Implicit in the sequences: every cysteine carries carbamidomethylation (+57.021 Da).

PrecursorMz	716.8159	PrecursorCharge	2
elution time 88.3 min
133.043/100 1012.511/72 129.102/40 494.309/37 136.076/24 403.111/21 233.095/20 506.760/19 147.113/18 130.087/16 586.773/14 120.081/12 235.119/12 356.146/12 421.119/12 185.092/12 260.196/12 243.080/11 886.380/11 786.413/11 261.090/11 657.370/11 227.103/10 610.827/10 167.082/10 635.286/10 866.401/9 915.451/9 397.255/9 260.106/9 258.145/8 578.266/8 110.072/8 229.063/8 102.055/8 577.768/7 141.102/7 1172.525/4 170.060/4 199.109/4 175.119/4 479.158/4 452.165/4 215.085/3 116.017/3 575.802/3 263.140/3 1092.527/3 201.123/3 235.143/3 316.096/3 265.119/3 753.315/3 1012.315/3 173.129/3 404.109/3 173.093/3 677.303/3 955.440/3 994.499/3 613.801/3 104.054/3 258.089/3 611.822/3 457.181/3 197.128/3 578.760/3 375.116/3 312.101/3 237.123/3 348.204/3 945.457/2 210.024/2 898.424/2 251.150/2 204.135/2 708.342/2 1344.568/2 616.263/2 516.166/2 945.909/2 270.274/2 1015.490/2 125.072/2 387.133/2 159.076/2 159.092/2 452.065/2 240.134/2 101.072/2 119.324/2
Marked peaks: 147.113 [y1], 260.196 [y2], 397.255 [y3], 494.309 [y4], 657.370 [y5], 786.413 [y6], 915.451 [y7], 1012.511 [y8], 506.760 [y8^2], 1172.525 [y9], 586.773 [y9^2], 261.090 [b2], 421.119 [b3], 129.102 [y1-H2O], 130.087 [y1-NH3], 898.424 [y7-NH3], 994.499 [y8-H2O], 577.768 [y9-H2O^2], 578.266 [y9-NH3^2], 243.080 [b2-H2O], 403.111 [b3-H2O], 102.055 [a1], 233.095 [a2], 199.109 [int(PE-CO)], 227.103 [int(PE)], 235.119 [int(PH)], 251.150 [int(HL)], 258.089 [int(CP)], 348.204 [int(PHL)], 356.146 [int(PEE)], 387.133 [int(CPE)], 616.263 [int(PEEYP)], 753.315 [int(PEEYPH)], 104.054 [Imm-M], 110.072 [Imm-H], 133.043 [Imm-C(cam)], 136.076 [Imm-Y]
Peptide call: EMCPEEYPHLK
Confidence: 0.99
Not ruled out: none close
Mods: only the fixed ones; Chemical formula: C62H93N15O20S2; Precursor mass error: +0.7 ppm; Cleavages seen: 9 of 10; Protein: Nck-associated protein 1-like (NCKAP1L, P55160); Residues: 581-591; Residues the ladder does not order: E1-M2

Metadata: The material is from Homo sapiens. Experimental condition: material: peripheral blood mononuclear cell nuclear extract; treatment: none (nuclear proteome); extract: nuclear extract, FASP digest; method: label-free, SAX fractionation; fraction: SAX pH 8. Fragmentation | HCD.